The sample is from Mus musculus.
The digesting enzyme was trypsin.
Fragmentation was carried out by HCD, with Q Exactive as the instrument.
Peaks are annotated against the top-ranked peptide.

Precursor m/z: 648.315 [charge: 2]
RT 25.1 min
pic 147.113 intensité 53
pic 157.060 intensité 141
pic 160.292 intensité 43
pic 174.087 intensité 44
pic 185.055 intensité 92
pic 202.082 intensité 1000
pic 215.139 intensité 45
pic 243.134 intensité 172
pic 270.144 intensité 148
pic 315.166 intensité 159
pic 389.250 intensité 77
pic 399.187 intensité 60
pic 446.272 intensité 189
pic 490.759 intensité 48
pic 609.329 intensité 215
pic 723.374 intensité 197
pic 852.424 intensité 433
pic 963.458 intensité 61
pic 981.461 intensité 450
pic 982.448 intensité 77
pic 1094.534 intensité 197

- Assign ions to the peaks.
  {"147.11": "y1", "174.09": "a2", "185.06": "b2-NH3", "202.08": "b2", "215.14": "internal LE-CO", "243.13": "internal LE", "315.17": "b3", "389.25": "y2", "446.27": "y3", "609.33": "y4", "723.37": "y5", "852.42": "y6", "963.46": "y7-H2O", "981.46": "y7"}

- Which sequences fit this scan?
  SNLEENYGK(gg)K (prob. 0.98)

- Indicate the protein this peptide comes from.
  Interferon-induced very large GTPase 1 (Gvin1, Q80SU7), residues 2393 to 2402.